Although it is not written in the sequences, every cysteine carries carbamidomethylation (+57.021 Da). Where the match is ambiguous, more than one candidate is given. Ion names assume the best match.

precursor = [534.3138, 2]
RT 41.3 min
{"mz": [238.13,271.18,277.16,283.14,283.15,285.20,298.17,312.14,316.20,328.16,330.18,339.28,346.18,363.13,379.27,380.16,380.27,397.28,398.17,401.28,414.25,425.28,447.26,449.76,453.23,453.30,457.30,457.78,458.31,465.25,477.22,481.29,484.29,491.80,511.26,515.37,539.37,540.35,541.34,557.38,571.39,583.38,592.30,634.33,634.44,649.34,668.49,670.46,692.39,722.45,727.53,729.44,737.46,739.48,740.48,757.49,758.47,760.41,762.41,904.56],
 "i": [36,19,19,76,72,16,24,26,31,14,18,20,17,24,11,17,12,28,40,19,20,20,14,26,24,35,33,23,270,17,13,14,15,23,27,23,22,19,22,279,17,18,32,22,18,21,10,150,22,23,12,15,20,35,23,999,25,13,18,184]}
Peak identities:
y3 +LLR: 401.28
y4 +G: 458.31
y5 +V: 557.38
y6 +L: 670.46
y7 +S: 757.49
y8 +F: 904.56
b3 +YFS: 398.17
b4 +L: 511.26
y2-NH3: 271.18
y5-NH3: 540.35
y7-H2O: 739.48
b3-H2O: 380.16
b6-H2O: 649.34
a2: 283.14
Putative peptide: YFSLVGLLR (confident, 99%)
PTMs: none; Molecular formula: C52H82N12O12; Calculated mass: 1066.6175 Da; Share of listed intensity explained: 68%; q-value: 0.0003; Source protein: Eukaryotic translation initiation factor 3 subunit L (Eif3l, Q8QZY1); Organism: Mus musculus; Precursor neutral mass: 1066.613 Da; Order not shown by the fragments: L7-R9

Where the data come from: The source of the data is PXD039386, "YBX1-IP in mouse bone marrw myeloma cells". Sample source (organism): Mus musculus. Proteins interacting with YBX1 were immunoprecipitated from total lysate of mouse bone marrow myeloma cells using a YBX1 antibody and identified by mass spectrometry. Sample details: material: bone marrow myeloma cells; treatment: immunoprecipitation with anti-YBX1 antibody; extract: YBX1 immunoprecipitate, in-gel trypsin digest. The peptides result from digestion with trypsin. Fragmentation was carried out by CID, with Q Exactive HF as the instrument.